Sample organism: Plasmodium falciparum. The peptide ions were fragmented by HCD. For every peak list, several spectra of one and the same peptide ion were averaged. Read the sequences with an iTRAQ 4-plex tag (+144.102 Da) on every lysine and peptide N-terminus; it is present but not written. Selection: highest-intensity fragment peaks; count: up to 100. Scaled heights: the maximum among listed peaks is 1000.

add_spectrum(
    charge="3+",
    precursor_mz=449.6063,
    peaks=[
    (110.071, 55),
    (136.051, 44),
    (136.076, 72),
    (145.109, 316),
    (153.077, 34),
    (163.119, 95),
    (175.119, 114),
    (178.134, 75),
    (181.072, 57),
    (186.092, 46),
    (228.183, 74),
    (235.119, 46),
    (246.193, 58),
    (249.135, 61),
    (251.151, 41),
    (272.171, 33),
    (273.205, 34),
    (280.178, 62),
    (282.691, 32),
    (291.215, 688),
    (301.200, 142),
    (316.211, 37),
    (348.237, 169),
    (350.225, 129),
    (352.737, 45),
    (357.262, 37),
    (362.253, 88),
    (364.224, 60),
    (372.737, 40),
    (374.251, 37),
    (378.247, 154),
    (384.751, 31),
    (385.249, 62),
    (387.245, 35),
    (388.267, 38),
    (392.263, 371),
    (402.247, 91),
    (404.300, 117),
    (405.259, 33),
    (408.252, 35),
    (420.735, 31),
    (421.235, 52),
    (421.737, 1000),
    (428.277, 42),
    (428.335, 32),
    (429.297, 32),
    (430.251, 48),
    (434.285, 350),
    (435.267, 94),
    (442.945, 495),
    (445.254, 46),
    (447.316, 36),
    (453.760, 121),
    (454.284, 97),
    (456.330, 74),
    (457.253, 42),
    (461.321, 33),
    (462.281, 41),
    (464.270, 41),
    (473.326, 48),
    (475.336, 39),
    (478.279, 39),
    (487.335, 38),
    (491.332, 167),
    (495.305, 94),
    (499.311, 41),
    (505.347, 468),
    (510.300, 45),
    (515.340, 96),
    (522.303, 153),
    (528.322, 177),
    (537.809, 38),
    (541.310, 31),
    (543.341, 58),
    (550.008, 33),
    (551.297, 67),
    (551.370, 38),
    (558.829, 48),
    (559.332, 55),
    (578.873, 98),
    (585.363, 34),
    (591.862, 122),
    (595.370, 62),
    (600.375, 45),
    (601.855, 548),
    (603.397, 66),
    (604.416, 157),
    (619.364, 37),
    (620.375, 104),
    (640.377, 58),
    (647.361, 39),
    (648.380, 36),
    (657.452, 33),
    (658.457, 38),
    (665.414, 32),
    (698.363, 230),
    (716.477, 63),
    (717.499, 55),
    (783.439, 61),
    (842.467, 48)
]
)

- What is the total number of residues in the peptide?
  Residues: 7.

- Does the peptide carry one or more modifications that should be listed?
  No, none.

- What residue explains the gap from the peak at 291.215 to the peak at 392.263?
  They sit 101.048 apart, and that matches threonine (T) (residue mass 101.048).

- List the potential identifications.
  1. FKYDITK, 0.99

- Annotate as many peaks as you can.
  291.215 y1, 392.263 y2, 505.347 y3, 620.375 y4, 783.439 y5, 528.322 y6++, 282.691 b2++, 364.224 b3++, 842.467 b4, 421.737 b4++, 478.279 b5++, 273.205 y1-H2O, 374.251 y2-H2O, 487.335 y3-H2O, 551.297 int KYD, 136.076 imm. Y, 145.109 cleaved tag

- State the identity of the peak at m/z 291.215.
  The m/z 291.215 peak is y1, meaning the last residue (K), charge 1+.